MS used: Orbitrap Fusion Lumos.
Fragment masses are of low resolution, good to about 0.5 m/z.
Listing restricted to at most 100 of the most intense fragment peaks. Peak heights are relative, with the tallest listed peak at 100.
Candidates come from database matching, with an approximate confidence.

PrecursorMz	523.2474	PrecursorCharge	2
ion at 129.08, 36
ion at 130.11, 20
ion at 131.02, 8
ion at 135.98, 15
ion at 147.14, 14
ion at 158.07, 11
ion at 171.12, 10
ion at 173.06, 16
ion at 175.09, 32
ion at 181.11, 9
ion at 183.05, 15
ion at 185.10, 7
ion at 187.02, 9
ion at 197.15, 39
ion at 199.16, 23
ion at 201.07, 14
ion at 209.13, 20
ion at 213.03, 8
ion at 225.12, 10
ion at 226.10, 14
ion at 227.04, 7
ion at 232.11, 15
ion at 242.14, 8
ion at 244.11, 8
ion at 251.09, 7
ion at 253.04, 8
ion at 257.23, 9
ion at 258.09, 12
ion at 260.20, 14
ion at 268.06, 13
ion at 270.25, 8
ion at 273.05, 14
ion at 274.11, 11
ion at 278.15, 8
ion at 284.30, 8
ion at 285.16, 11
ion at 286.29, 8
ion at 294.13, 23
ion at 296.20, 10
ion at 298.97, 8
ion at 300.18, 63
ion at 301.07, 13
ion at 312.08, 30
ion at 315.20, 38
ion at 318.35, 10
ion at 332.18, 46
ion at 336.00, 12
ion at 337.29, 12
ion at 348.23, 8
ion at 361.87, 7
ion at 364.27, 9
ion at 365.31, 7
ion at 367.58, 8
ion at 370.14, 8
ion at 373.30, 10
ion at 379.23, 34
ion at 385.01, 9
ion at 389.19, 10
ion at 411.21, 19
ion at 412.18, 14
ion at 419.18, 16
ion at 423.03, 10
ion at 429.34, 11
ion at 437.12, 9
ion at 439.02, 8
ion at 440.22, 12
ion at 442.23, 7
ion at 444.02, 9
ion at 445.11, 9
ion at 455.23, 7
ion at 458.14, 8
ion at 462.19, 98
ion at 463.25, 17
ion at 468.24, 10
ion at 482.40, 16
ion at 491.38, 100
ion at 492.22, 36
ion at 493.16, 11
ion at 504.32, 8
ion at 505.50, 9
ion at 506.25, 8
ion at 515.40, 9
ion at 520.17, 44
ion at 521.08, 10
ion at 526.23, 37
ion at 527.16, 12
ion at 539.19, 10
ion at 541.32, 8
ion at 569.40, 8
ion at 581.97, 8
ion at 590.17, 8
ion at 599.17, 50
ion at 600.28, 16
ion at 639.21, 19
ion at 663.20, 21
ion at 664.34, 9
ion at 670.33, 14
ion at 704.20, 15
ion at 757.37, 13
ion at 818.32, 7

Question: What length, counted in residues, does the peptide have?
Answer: Its length is 9 residues.

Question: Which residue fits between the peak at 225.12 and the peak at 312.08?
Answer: Spacing 86.96 -> serine (S), residue mass 87.03.

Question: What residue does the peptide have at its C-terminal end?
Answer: Arginine, R.

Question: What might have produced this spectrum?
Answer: (-nh3)-QISAHFM(ox)GR
Assignment confidence: 0.99
Could also be: n/a

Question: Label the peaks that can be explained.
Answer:
y1 175.09
y2 232.11
y3 379.23
y4 526.23
y5 663.20
y5²⁺ 332.18
b2 225.12
b3 312.08
b5 520.17
y1-NH3 158.07
b3-H2O 294.13
a2 197.15
b5 isotope 521.08
y4 isotope 527.16
y5 isotope 664.34

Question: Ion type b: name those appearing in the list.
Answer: b2, b3 and b5.